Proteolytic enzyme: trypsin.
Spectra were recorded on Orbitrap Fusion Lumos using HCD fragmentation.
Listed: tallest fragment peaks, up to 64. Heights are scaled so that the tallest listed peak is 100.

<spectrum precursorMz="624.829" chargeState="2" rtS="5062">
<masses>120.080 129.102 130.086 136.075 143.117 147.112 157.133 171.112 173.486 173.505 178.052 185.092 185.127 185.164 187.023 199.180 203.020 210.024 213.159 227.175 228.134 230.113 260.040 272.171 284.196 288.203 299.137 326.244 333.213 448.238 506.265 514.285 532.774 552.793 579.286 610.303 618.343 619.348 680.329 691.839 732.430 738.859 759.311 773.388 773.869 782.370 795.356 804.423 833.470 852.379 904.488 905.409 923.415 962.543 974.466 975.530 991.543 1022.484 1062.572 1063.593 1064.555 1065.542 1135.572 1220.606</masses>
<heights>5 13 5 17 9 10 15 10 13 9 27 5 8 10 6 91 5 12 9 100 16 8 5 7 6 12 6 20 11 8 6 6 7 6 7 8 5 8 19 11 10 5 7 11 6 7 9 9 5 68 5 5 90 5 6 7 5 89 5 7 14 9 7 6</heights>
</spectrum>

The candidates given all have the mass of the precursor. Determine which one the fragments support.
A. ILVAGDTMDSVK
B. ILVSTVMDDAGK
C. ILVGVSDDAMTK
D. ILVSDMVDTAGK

Answer: A

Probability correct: 0.99
Peaks accounted for:
- 227.175: b2
- 199.180: a2
- 923.415: y9
- 1022.484: y10
- 852.379: y8
- 326.244: b3
- 680.329: y6
- 228.134: internal-VAG
- 129.102: y1-18
- 333.213: y3
- 147.112: y1
- 171.112: internal-VA
- 185.164: internal-LV-28
- 213.159: internal-LV
- 143.117: internal-VA-28
- 795.356: y7
- 448.238: y4
- 579.286: y5
- 1135.572: y11
- 284.196: internal-LVA
- 130.086: y1-17
- 905.409: y9-18